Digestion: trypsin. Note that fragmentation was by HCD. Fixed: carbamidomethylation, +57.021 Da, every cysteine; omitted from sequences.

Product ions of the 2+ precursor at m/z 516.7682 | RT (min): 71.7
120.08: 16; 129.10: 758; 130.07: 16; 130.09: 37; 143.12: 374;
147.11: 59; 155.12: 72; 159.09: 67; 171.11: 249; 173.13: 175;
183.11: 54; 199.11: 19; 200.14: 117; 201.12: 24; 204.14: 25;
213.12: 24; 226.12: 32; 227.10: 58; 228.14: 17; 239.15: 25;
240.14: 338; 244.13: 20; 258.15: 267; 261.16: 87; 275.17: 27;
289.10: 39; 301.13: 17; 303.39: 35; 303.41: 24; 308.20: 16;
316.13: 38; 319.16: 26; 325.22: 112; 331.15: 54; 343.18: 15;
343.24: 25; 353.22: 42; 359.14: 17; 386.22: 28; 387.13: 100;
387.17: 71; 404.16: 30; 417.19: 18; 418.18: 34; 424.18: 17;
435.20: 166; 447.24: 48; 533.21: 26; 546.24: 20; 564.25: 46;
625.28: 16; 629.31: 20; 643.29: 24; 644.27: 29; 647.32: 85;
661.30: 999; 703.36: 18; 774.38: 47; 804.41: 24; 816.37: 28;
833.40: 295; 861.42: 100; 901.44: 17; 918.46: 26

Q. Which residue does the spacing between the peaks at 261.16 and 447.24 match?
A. Gap of 186.08 observed, consistent with residue mass 186.08 for tryptophan (W).

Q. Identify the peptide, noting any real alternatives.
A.
  AKWEAWNK (prob. 90%)

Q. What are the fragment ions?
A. 129.10 y1-H2O | 130.09 y1-NH3 | 147.11 y1 | 159.09 imm W | 183.11 b2-NH3 | 200.14 b2 | 244.13 y2-NH3 | 261.16 y2 | 386.22 b3 | 435.20 b7-NH3 2+ | 447.24 y3 | 629.31 y5-H2O | 647.32 y5 | 816.37 y6-NH3 | 833.40 y6
Likely also present: GLSIPECQK/2 at m/z 516.26, with 171.11 b2 | 258.15 b3 | 275.17 y2 | 564.25 y4 | 661.30 y5 | 774.38 y6 | 861.42 y7